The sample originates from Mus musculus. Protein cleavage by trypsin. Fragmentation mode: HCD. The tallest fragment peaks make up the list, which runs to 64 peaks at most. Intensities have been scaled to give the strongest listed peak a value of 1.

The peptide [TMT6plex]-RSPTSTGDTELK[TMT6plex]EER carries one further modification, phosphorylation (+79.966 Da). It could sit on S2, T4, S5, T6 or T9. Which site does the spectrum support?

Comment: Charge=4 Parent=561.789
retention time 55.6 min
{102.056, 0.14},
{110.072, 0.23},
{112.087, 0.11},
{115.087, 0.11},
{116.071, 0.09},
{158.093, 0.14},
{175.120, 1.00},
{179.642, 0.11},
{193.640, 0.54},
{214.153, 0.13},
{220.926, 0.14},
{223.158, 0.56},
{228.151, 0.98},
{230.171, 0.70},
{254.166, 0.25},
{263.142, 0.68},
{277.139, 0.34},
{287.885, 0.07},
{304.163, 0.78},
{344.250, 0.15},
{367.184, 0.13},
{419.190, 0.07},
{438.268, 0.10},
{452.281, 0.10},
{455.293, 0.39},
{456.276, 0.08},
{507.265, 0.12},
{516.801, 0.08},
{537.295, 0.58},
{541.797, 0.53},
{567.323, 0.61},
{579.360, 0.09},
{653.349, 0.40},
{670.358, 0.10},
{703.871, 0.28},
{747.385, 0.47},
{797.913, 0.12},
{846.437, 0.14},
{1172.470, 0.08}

A modification at S2 accounts for b2++ at 277.139, y12++ at 797.913 and y13++ at 846.437, whereas one at T4 does not. Ion evidence (b2++ at 277.139, y11++ at 747.385 and y13++ at 846.437) fits S2, not S5. A modification at S2 accounts for b2++ at 277.139, y10++ at 703.871 and y11++ at 747.385, whereas one at T6 does not. The modification is assigned to S2: [TMT6plex]-RS[Phospho]PTSTGDTELK[TMT6plex]EER.

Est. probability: 0.99
Fragment assignments: 175.120 y1 | 304.163 y2 | 452.281 y5++ | 516.801 y6++ | 567.323 y7++ | 653.349 y9++ | 703.871 y10++ | 747.385 y11++ | 797.913 y12++ | 846.437 y13++ | 193.640 b1++ | 277.139 b2++ | 158.093 y1-NH3 | 455.293 b2-H3PO4 | 228.151 b2-H3PO4++ | 367.184 b4-H2O++ | 507.265 b8-H3PO4++ | 537.295 precursor-H3PO4++++ | 102.056 immonium E | 112.087 immonium R-NH3 | 230.171 tag ion